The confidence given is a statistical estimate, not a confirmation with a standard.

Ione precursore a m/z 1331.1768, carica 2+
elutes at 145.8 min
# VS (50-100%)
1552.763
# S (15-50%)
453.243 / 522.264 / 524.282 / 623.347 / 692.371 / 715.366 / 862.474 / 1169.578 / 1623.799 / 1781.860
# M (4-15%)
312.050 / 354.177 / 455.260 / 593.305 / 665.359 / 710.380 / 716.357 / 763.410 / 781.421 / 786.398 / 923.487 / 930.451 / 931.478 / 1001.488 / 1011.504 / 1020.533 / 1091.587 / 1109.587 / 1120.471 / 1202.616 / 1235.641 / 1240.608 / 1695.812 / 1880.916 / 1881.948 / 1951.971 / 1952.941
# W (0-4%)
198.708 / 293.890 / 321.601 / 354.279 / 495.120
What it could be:
1) ASVPAGGAVAVSAAPGSAAPAAGSAPAAAEEK: probable
Mods: none
Theoretical neutral mass: 2660.3406 Da
Share of listed intensity explained: 77%
Cleavages seen: 12 of 31
Order taken from the database: A1-V3, P4-V9, S12-A13, P15-A18, P20-A21, G23-S24, P26-K32
Ion assignments: [(354.177, "int(PAGGA)"), (453.243, "int(PAGGAV)"), (522.264, "b7-H2O"), (593.305, "b8-H2O"), (692.371, "b9-H2O"), (710.380, "b9"), (715.366, "y7"), (763.410, "b10-H2O"), (781.421, "b10"), (786.398, "y8"), (862.474, "b11-H2O"), (930.451, "y10"), (1001.488, "y11"), (1020.533, "b13-H2O"), (1091.587, "b14-H2O"), (1109.587, "b14"), (1169.578, "y13"), (1202.616, "y29++"), (1240.608, "y14"), (1552.763, "y18"), (1623.799, "y19"), (1781.860, "y21"), (1880.916, "y22"), (1951.971, "y23")]

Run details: organism=Homo sapiens. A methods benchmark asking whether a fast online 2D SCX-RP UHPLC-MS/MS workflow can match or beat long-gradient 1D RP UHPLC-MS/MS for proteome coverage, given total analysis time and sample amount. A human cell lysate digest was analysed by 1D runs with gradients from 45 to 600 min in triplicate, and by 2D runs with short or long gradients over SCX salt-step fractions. The sample: material: cell lysate tryptic digest; method: 1D RP UHPLC-MS/MS, 600 min gradient. Note that fragmentation was by HCD.